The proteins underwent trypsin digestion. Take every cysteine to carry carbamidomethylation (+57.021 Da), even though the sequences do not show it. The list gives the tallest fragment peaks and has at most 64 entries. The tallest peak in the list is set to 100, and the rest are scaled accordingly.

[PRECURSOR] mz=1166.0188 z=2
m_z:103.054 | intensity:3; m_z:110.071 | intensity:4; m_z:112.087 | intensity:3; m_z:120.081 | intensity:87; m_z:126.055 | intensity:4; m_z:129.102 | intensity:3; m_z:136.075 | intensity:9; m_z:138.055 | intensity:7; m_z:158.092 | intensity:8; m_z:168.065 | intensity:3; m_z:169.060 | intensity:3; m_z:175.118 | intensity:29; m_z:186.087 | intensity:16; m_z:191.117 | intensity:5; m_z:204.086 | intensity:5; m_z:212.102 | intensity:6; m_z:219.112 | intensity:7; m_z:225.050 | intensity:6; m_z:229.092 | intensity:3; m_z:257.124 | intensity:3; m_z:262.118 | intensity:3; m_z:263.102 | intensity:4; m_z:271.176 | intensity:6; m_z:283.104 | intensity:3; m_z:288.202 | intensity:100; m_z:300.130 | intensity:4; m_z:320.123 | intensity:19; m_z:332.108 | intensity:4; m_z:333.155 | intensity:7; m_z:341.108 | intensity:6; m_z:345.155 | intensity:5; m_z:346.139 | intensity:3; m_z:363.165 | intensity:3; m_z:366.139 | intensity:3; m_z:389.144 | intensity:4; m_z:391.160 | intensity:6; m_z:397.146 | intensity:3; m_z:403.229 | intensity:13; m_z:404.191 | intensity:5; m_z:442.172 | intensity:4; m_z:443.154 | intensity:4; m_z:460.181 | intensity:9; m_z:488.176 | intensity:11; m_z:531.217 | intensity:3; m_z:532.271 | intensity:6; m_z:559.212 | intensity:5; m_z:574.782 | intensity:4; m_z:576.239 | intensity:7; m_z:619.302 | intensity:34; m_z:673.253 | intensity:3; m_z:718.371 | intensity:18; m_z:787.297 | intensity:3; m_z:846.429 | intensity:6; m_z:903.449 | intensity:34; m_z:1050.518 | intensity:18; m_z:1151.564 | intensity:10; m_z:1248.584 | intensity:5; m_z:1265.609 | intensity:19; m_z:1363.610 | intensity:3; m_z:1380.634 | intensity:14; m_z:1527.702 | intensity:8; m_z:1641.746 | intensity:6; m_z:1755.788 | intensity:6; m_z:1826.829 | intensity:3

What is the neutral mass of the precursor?
Neutral mass = 2 × (m/z − 1.00728) = 2330.023 Da.

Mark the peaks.
112.087 → immonium R-NH3
120.081 → immonium F
158.092 → y1-NH3
175.118 → y1
186.087 → int. AN
191.117 → int. FA-CO
219.112 → int. FA
229.092 → int. NN
257.124 → int. ANA
262.118 → int. NF
263.102 → int. DF
271.176 → y2-NH3
288.202 → y2
300.130 → int. NAN
320.123 → b3
332.108 → int. SED
333.155 → int. FAN
363.165 → a4
391.160 → b4
403.229 → y3
404.191 → int. FANA
488.176 → b5-NH3
532.271 → y4
559.212 → b6-NH3
576.239 → b6
619.302 → y5
673.253 → b7-NH3
718.371 → y6
787.297 → b8-NH3
846.429 → y7
903.449 → y8
1050.518 → y9
1151.564 → y10
1248.584 → y11-NH3
1265.609 → y11
1363.610 → y12-NH3
1380.634 → y12
1527.702 → y13
1641.746 → y14
1755.788 → y15
1826.829 → y16

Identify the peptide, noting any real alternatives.
GDFANANNFDNTFGQVSEDLR - 99%

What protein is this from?
Fibrinogen alpha chain (Fga, P06399), residues 116 to 136.

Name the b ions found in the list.
b3, b4 and b6.